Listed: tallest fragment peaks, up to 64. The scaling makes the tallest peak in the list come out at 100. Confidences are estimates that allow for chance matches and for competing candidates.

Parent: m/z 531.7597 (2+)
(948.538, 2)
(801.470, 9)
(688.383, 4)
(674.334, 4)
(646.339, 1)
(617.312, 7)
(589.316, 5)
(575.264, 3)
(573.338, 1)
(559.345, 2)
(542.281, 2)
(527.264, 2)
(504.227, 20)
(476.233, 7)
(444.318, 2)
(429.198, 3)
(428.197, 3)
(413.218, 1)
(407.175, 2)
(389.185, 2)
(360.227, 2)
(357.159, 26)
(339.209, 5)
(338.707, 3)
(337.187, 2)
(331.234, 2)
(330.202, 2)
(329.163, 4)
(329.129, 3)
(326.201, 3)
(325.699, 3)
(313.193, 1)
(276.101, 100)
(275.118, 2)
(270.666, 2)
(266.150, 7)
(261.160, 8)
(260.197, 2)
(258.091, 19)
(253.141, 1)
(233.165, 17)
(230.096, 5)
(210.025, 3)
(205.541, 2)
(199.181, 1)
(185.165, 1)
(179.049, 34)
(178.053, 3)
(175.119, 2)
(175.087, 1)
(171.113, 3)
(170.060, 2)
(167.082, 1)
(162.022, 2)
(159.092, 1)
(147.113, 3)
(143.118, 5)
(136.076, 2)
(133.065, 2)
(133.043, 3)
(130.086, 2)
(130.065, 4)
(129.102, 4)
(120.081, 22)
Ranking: {"VAPC[+57.0215]VFIPC[+57.0215]": "confident, 99%"}
Theoretical neutral mass: 1061.5038 Da
Precursor mass error: +1.0 ppm
Share of listed intensity explained: 70%
Observed mass: 1061.505 Da
Peptide ends: one end was not made by the enzyme
Explained peaks:
| m/z | ion |
|---|---|
| 120.081 | imm. F |
| 133.043 | imm. C(cam) |
| 143.118 | a2+ |
| 171.113 | b2+ |
| 179.049 | y1+ |
| 233.165 | internal FI-CO |
| 258.091 | y2-H2O+ |
| 261.160 | internal FI |
| 276.101 | y2+ |
| 329.129 | internal APC[+57.0215] |
| 357.159 | internal PC[+57.0215]V |
| 360.227 | internal VFI |
| 389.185 | y3+ |
| 407.175 | internal C[+57.0215]VF |
| 428.197 | b4+ |
| 504.227 | internal PC[+57.0215]VF |
| 527.264 | b5+ |
| 617.312 | internal PC[+57.0215]VFI |
| 646.339 | a6+ |
| 674.334 | b6+ |

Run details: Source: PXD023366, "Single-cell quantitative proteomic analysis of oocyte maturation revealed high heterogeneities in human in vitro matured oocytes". Sample from Homo sapiens. Conditions of this sample: material: oocyte (single cell); time: germinal vesicle stage; treatment: none (immature). Proteolytic enzyme: trypsin. Precursors were fragmented using HCD; instrument: Q Exactive HF.